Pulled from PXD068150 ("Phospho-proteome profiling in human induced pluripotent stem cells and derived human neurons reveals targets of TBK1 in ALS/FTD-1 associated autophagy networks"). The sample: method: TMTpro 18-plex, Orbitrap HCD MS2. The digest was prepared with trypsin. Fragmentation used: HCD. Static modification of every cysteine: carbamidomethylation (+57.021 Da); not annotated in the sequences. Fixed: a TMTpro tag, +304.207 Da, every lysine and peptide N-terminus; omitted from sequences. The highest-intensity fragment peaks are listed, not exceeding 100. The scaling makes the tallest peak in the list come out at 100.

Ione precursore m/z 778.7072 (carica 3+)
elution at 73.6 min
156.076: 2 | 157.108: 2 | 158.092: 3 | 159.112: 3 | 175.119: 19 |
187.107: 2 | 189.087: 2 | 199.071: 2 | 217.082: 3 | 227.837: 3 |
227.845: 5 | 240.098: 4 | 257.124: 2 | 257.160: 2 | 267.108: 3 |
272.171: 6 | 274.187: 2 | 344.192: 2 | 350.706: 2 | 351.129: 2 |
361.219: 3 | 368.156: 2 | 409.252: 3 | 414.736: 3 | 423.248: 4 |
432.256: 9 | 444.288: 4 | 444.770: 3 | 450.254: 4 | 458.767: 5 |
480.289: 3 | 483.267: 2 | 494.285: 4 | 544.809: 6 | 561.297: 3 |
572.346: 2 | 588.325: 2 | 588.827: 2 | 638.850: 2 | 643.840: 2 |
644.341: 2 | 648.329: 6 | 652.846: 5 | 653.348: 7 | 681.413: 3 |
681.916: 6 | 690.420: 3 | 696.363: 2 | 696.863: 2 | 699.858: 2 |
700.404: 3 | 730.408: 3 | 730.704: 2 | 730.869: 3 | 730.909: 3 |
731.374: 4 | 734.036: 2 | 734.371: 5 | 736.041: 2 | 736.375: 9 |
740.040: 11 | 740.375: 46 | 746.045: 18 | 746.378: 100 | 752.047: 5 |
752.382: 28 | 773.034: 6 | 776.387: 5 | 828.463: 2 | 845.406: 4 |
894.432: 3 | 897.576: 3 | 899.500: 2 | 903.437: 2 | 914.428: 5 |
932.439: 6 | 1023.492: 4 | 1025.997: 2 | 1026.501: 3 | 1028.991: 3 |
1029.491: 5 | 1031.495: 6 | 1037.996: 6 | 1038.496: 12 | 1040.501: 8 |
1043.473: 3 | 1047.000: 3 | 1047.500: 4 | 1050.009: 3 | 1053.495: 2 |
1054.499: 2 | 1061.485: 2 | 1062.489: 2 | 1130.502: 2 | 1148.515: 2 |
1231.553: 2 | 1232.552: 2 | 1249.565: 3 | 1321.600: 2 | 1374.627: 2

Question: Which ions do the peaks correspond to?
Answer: y1 +R = 175.119, y2 +V = 274.187, y3 +S = 361.219, y4 +A = 432.256, y5 +E = 561.297, y6 +S = 648.329, y7 +Q = 776.387, b4(2+) = 423.248, b5(2+) +A = 458.767, b6(2+) +A = 494.285, b7(2+) +T = 544.809, b8(2+) +S = 588.325, b9(2+) +E = 652.846, b10(2+) +S = 696.363, y1-H2O = 157.108, y1-NH3 = 158.092, y2-NH3 = 257.160, y3-NH3 = 344.192, y8-H3PO4 = 845.406, y9-H3PO4 = 932.439, y10-H3PO4 = 1061.485, y11-H3PO4 = 1148.515, y12-H3PO4 = 1249.565, b2-NH3 = 572.346, b3-NH3 = 700.404, b3-NH3(2+) = 350.706, b4-NH3 = 828.463, b4-NH3(2+) = 414.736, b5-NH3 = 899.500, b5-NH3(2+) = 450.254, b9-H2O(2+) = 643.840, b11-H3PO4(2+) = 730.869, precursor-H3PO4(3+) = 746.045, precursor-NH3(3+) = 773.034, b8(2+) 13C = 588.827, b9-H2O(2+) 13C = 644.341, b9(2+) 13C = 653.348, b10(2+) 13C = 696.863, b11-H3PO4(2+) 13C = 731.374, y10-H3PO4 13C = 1062.489

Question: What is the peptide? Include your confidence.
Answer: RQQQAATSESS(ph)QSEASVR
Reliability: good

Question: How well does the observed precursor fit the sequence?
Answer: Calculation gives m/z 778.7051, hence an error of +2.8 ppm.

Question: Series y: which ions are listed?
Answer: y1, y2, y3, y4, y5, y6 and y7.